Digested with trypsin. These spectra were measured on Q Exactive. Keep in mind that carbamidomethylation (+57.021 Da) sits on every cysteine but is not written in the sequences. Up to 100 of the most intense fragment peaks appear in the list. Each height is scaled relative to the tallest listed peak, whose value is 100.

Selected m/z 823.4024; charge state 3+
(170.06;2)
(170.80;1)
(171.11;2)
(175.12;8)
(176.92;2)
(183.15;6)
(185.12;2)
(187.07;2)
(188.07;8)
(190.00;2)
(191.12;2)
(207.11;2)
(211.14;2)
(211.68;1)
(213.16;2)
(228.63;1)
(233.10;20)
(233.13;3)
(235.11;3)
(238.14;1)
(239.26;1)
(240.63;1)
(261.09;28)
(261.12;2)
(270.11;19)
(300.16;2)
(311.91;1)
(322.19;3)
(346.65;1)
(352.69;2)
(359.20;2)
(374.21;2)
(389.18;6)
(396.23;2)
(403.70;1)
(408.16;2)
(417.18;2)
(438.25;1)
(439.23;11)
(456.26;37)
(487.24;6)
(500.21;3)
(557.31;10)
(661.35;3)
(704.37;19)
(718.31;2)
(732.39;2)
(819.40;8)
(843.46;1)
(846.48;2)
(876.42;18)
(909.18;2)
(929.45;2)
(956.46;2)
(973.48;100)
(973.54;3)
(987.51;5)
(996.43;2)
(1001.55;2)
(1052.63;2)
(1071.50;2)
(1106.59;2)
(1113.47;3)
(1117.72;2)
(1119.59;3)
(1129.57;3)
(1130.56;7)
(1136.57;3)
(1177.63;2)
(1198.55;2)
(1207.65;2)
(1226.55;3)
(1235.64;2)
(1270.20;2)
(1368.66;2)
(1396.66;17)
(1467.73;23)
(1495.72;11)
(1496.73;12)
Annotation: no assignments
Candidates: no peptide assigned